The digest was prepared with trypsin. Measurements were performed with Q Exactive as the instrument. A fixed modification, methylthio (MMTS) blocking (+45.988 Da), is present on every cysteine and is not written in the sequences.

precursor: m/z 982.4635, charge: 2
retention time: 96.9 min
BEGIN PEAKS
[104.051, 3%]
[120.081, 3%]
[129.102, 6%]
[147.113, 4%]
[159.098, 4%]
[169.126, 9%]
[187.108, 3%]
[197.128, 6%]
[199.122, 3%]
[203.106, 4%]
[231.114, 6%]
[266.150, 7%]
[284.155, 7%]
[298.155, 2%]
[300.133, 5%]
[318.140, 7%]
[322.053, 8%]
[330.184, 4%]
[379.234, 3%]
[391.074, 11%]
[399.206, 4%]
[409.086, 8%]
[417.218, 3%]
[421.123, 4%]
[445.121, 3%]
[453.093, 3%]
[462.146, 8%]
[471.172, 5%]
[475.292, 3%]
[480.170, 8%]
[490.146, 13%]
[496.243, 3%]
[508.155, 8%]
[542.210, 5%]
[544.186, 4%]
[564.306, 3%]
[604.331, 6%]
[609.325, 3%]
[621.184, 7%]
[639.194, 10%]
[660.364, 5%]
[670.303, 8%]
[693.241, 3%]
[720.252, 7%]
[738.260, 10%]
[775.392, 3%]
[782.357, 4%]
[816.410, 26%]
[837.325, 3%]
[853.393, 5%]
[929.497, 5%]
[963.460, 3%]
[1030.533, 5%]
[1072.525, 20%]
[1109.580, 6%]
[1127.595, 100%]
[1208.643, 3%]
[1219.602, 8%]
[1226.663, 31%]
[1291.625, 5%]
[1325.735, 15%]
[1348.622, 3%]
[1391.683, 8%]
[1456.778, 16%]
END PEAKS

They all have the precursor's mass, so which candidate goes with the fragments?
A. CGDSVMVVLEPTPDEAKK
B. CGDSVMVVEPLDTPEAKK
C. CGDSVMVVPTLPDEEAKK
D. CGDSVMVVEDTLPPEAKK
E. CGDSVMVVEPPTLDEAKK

Option: C; peptide: CGDSVMVVPTLPDEEAKK.

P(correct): 99%
Interpreted peaks: 1127.595 is y10, 1226.663 is y11, 816.410 is y7, 1456.778 is y13, 1325.735 is y12, 490.146 is b5-H2O, 391.074 is b4-H2O, 639.194 is b6, 738.260 is b7, 508.155 is b5, 322.053 is b3, 670.303 is int PDEEAK, 409.086 is b4, 720.252 is b7-H2O, 621.184 is b6-H2O, 604.331 is y5, 1109.580 is y10-H2O, 129.102 is y1-H2O, 197.128 is int VP, 542.210 is int PDEEA, 471.172 is int PDEE, 929.497 is y8, 1030.533 is y9, 147.113 is y1, 330.184 is int VMV, 837.325 is b8, 417.218 is int SVMV, 1208.643 is y11-H2O, 104.051 is imm M, 187.108 is int SV, 564.306 is y10++, 475.292 is y4